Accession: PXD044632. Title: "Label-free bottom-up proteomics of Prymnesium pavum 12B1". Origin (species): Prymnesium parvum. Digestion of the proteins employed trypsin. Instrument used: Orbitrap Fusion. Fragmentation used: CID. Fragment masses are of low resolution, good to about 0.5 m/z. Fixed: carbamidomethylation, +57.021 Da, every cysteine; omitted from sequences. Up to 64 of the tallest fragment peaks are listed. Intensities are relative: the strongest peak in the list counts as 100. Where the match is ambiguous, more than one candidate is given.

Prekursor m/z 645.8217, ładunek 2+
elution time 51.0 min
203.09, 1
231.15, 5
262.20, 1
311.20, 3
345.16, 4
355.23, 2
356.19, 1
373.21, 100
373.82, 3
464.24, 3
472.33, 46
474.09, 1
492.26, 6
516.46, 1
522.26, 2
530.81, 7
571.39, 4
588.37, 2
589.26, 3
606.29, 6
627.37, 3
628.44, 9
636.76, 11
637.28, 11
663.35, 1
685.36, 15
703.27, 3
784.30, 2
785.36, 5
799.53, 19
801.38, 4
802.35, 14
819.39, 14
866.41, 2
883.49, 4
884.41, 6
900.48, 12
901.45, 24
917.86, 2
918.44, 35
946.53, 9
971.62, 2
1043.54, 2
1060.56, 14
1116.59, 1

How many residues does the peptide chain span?
12 residues in total.

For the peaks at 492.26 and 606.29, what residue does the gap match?
Observed difference: 114.03. Matching residue: asparagine (N). Residue mass: 114.04.

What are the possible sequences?
1. TENFNGGVVPTR 0.99

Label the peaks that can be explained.
- a2, 203.09
- b2, 231.15
- b3, 345.16
- y3, 373.21
- a4, 464.24
- y4, 472.33
- b4, 492.26
- y10++, 530.81
- y5, 571.39
- b5-H2O, 588.37
- b5-NH3, 589.26
- b5, 606.29
- y6, 628.44
- parent-H2O++, 636.76
- b6, 663.35
- y7, 685.36
- b7-NH3, 703.27
- y8, 799.53
- b8-H2O, 801.38
- b8-NH3, 802.35
- b8, 819.39
- b9-H2O, 900.48
- b9-NH3, 901.45
- b9, 918.44
- y9, 946.53
- y10, 1060.56
- b11, 1116.59